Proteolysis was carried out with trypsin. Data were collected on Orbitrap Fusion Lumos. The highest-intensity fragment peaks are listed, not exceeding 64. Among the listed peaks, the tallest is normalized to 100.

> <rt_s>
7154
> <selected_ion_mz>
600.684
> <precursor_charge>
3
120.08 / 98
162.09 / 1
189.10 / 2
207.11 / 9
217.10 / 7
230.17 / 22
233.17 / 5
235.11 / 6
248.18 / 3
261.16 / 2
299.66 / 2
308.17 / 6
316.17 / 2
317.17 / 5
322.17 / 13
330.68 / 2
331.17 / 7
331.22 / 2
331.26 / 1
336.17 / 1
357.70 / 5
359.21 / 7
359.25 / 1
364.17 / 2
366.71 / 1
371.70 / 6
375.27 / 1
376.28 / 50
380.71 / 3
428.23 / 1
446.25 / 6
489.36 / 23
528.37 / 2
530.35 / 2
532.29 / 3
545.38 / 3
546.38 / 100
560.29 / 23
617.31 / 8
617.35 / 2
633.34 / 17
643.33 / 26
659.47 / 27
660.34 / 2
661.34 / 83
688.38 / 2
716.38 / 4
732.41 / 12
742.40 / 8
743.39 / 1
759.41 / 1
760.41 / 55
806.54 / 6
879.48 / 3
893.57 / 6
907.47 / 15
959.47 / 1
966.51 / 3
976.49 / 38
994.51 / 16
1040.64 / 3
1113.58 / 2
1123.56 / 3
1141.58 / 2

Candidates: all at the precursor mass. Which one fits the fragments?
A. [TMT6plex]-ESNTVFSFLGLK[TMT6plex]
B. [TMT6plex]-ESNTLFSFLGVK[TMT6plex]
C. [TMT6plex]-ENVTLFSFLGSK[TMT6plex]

A fits best.

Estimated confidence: near certain, 99%
Annotation: 546.38 y3, 120.08 immonium F, 661.34 b4, 760.41 b5, 376.28 y1, 976.49 b7-H2O, 659.47 y4, 643.33 b4-H2O, 489.36 y2, 560.29 b3, 230.17 cleaved tag, 633.34 a4, 994.51 b7, 907.47 b6, 732.41 a5, 207.11 internal-FS-CO, 742.40 b5-H2O, 217.10 internal-FS-H2O, 359.21 b1, 235.11 internal-FS, 806.54 y5, 893.57 y6, 446.25 b2, 233.17 internal-FL-CO, 966.51 a7, 879.48 a6, 1040.64 y7, 1123.56 b8-H2O, 532.29 a3, 1113.58 a8, 1141.58 b8, 331.22 a1, 261.16 internal-FL, 528.37 y3-H2O, 743.39 b5-NH3, 428.23 b2-H2O, 359.25 y1-NH3